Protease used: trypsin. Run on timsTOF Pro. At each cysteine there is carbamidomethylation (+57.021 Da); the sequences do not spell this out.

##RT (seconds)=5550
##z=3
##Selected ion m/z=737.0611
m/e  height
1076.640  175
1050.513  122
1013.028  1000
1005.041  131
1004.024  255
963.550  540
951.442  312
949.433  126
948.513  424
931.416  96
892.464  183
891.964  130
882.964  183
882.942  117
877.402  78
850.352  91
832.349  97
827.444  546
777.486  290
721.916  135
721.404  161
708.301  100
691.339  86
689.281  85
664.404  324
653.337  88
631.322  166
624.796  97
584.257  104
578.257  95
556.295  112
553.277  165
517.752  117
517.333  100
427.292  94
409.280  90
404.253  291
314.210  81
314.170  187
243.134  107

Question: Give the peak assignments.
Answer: y4 = 404.25; y5 +L = 517.33; y6 +F = 664.40; y7 +L = 777.49; y9 +GE = 963.55; y10 +L = 1076.64; y13++ +HEV = 721.40; y15++ +PD = 827.44; y16++ +E = 891.96; y17++ +I = 948.51; y18++ +E = 1013.03; b3 +AIE = 314.17; b5 +IE = 556.30; y16-H2O++ = 882.96; y18-H2O++ = 1004.02; internal IE = 243.13; internal LSL = 314.21; internal PDHEV = 578.26; internal PDHEVL = 691.34; y16++ iso1 = 892.46

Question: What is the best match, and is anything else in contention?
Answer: AIEIEPDHEVLGELFLSLGK 99%